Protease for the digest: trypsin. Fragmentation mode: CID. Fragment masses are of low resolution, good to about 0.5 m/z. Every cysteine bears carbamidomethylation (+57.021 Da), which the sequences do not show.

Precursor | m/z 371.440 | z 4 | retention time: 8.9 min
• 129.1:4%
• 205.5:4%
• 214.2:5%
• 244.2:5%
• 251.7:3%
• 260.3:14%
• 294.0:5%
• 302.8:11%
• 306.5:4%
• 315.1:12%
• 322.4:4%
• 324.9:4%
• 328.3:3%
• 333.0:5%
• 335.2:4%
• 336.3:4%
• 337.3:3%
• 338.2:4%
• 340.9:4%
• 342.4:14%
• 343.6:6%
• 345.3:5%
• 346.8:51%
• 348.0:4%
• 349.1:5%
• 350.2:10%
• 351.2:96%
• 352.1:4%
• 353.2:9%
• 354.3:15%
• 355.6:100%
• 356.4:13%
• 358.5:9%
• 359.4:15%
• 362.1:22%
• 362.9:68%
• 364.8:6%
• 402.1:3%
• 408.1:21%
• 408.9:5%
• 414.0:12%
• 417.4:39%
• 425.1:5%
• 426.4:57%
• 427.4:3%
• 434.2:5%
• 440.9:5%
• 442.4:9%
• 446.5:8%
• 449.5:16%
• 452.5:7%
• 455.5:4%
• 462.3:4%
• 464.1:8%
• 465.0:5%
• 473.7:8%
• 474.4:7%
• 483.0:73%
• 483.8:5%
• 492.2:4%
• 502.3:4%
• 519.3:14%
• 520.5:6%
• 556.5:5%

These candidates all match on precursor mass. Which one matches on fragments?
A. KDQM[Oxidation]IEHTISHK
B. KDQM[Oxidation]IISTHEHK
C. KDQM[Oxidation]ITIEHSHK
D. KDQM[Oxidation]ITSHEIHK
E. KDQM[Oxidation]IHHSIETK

Answer: A
The b and y ion matches total 13 for A, 10 for B, 10 for C, 11 for D and 11 for E.

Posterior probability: 0.98
Annotation:
244.2	b2
260.3	b4^2+
362.1	y6^2+
426.4	y7^2+
483.0	y8^2+
519.3	b4